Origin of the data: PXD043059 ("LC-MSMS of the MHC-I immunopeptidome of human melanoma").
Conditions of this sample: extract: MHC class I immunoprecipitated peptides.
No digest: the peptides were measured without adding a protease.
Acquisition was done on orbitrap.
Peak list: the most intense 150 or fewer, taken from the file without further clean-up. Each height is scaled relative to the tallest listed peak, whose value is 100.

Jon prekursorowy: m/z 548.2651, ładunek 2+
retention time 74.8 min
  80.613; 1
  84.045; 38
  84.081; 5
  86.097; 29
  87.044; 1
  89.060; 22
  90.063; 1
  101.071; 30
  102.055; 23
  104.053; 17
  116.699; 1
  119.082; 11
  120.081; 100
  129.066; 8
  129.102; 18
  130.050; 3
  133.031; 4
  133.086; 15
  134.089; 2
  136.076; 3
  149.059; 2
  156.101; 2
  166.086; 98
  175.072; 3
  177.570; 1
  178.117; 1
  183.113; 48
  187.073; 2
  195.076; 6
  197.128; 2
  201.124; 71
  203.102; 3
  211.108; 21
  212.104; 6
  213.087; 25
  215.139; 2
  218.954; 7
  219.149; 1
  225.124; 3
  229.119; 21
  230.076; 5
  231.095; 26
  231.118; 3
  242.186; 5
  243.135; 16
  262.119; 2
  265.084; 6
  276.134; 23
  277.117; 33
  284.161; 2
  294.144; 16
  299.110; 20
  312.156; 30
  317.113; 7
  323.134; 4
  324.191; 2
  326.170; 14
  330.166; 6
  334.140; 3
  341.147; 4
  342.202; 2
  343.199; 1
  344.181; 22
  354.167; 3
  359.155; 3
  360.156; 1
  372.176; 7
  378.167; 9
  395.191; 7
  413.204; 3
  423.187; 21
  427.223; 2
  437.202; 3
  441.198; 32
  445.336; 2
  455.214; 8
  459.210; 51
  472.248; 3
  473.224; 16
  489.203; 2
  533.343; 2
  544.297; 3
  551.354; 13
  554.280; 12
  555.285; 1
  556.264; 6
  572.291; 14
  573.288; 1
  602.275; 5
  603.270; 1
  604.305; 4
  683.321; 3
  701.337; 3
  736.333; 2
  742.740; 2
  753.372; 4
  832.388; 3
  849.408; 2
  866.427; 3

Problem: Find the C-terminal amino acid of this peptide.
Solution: That is phenylalanine (F).

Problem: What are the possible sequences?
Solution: EVTELETQF - 0.99

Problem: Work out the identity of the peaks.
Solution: 166.086 [y1], 294.144 [y2], 395.191 [y3], 229.119 [b2], 330.166 [b3], 459.210 [b4], 572.291 [b5], 701.337 [b6], 276.134 [y2-H2O], 277.117 [y2-NH3], 378.167 [y3-NH3], 849.408 [y7-H2O], 211.108 [b2-H2O], 312.156 [b3-H2O], 441.198 [b4-H2O], 554.280 [b5-H2O], 683.321 [b6-H2O], 102.055 [a1], 201.124 [a2], 544.297 [a5], 215.139 [internal EL-CO], 225.124 [internal EL-H2O], 243.135 [internal EL], 326.170 [internal TEL-H2O], 341.147 [internal ETQ-H2O], 344.181 [internal TEL], 354.167 [internal ELE-H2O], 359.155 [internal ETQ], 372.176 [internal ELE], 473.224 [internal TELE], 84.045 [immonium E-H2O], 86.097 [immonium L/I], 101.071 [immonium Q], 120.081 [immonium F], 360.156 [internal ETQ isotope], 555.285 [b5-H2O isotope]

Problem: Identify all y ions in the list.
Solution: y1, y2 and y3.